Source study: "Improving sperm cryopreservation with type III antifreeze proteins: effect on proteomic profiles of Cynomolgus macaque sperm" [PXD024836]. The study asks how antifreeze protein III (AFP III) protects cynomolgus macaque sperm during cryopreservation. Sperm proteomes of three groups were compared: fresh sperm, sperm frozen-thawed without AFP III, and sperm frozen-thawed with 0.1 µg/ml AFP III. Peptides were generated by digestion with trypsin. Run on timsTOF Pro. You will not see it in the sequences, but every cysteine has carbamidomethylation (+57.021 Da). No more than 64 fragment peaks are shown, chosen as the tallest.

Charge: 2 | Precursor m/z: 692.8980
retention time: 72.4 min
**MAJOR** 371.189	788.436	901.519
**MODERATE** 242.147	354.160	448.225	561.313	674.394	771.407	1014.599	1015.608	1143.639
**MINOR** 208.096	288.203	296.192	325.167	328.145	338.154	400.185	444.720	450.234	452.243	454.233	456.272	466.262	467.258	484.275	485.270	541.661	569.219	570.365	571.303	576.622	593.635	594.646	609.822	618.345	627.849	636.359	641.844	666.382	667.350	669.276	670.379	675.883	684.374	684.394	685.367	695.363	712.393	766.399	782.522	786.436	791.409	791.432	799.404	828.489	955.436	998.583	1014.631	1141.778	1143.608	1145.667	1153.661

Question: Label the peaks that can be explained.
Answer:
ion	m/z
y2	288.20
y3	448.23
y4	561.31
y5	674.39
y6	788.44
y7	901.52
y8	1014.60
y9	1143.64
y10²⁺	636.36
b2	242.15
b3	371.19
b4	484.28
y6-NH3	771.41
y10-NH3²⁺	627.85
b3-NH3	354.16
b4-H2O	466.26
precursor-NH3²⁺	684.37

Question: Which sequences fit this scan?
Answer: {"LQEILNLLCIR": "99%"}